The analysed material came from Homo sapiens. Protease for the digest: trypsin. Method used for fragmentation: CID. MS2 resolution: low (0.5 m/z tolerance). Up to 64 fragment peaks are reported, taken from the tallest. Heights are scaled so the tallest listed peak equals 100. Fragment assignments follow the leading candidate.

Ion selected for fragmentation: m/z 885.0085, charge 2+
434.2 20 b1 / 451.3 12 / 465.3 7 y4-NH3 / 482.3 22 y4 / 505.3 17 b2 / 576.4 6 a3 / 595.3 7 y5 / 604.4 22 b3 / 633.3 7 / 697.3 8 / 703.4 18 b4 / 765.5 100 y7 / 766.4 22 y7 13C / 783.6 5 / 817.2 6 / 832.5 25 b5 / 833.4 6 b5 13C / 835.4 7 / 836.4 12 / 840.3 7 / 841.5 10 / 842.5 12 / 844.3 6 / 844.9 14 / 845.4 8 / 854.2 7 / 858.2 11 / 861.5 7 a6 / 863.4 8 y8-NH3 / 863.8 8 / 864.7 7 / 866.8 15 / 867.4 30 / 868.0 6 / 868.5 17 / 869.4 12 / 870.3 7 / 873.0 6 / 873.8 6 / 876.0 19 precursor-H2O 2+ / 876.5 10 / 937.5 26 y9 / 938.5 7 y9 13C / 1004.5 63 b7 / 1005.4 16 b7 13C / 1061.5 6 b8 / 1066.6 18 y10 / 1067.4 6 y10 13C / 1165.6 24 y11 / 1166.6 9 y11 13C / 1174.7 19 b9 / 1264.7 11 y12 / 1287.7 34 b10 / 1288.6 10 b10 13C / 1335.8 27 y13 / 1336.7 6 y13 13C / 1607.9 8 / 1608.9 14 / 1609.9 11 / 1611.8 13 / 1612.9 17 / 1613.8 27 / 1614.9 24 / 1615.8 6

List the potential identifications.
(tmtpro)-EAVVEGDGILPPLR
Reliability: confident

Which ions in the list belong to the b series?
b1, b2, b3, b4, b5, b7, b8, b9 and b10.

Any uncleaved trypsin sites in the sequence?
None present.